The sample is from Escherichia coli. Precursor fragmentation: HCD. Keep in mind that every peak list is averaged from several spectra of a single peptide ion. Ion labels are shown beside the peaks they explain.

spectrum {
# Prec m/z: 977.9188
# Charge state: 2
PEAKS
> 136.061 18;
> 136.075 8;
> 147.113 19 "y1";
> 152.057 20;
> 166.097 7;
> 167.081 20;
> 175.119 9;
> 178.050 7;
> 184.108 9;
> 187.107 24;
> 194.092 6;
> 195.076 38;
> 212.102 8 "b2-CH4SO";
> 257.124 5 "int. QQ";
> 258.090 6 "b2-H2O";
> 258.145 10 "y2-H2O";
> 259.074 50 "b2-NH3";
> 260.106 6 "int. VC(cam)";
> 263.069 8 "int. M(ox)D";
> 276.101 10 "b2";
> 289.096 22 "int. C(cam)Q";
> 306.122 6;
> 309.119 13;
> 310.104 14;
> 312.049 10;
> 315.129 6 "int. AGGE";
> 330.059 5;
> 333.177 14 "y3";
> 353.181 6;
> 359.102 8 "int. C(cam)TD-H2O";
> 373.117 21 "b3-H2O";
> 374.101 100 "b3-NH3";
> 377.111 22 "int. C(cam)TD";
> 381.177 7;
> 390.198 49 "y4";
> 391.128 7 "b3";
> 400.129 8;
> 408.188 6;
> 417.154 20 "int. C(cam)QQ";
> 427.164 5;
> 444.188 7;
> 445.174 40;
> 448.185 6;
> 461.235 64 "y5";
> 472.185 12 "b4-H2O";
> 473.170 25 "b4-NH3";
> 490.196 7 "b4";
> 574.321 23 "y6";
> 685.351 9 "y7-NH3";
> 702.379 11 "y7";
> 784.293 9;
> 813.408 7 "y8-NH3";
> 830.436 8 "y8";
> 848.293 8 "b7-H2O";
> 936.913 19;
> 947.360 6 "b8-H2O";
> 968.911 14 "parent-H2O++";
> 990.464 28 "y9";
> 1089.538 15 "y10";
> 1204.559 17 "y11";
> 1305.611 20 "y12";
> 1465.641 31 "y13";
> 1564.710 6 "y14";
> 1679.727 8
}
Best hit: QM(ox)DVC(cam)TDVC(cam)QQIAGGEK - 99%
Mods: oxidation on M2, carbamidomethylation on C5 and carbamidomethylation on C9 | Molecular formula: C76H127N23O31S3 | Theoretical neutral mass: 1953.8230 Da | Cleavages seen: 14 of 16 | Order not shown by the fragments: Q1-M2, G15-E16